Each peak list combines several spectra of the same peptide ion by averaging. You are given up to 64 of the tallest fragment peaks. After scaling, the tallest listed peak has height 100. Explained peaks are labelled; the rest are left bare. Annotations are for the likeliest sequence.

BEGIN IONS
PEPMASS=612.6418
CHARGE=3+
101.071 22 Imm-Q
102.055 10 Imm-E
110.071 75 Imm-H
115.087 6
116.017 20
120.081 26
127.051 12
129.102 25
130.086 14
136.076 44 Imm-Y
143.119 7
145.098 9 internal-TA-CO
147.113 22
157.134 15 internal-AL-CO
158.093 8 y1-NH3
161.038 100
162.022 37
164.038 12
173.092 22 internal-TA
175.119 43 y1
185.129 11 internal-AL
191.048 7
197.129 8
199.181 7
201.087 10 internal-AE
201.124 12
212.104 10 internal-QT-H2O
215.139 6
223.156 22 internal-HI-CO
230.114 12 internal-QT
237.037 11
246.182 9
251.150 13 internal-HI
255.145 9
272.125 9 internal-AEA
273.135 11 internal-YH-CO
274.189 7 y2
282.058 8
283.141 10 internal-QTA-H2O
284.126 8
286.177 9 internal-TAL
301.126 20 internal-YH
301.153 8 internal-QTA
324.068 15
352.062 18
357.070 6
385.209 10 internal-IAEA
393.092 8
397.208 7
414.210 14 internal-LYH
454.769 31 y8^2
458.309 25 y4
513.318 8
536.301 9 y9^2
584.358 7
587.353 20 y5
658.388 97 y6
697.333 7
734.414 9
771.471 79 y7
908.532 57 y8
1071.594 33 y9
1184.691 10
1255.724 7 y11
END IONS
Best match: (bz)-SC(cam)QTALYHIAEALVR (0.99)
PTMs: benzoylation on the N-terminus and carbamidomethylation on C2
Elemental formula: C82H126N22O24S
Calculated mass: 1834.9036 Da
Share of listed intensity explained: 63%
Source protein: Isoleucine--tRNA ligase (ileS, P00956)
Position in protein: 747-761
Order not shown by the fragments: S1-T4, A5-L6, A12-L13

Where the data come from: Sample from Escherichia coli. How were the ions fragmented? By HCD.